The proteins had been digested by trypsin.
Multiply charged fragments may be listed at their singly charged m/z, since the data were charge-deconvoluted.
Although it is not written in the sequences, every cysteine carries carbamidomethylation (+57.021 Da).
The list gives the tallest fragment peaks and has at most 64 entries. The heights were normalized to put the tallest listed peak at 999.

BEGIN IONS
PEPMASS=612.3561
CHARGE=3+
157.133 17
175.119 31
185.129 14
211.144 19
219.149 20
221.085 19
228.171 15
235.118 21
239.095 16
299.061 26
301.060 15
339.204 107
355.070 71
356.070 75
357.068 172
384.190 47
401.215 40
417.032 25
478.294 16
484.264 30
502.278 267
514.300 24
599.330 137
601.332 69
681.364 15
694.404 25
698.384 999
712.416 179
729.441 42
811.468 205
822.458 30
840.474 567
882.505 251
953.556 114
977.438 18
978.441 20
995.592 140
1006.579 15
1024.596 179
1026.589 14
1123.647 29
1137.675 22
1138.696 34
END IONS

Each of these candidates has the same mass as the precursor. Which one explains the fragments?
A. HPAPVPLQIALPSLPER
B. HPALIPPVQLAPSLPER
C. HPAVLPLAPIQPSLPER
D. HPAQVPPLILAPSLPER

Best fit: A
How many b and y ions match? 17 for A, 9 for B, 7 for C and 11 for D.

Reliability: confident
What each peak is:
- 698.384: y6
- 840.474: b8
- 502.278: b5
- 882.505: y8
- 811.468: y7
- 1024.596: b10
- 712.416: b7
- 995.592: y9
- 599.330: b6
- 953.556: b9
- 339.204: int. PLQ
- 601.332: y5
- 384.190: y3-NH3
- 401.215: y3
- 175.119: y1
- 484.264: b5-H2O
- 822.458: b8-H2O
- 1123.647: y10
- 694.404: b7-H2O
- 514.300: y4
- 1137.675: b11
- 235.118: b2
- 211.144: int. PL
- 157.133: int. IA-CO
- 681.364: y6-NH3
- 1006.579: b10-H2O
- 185.129: int. IA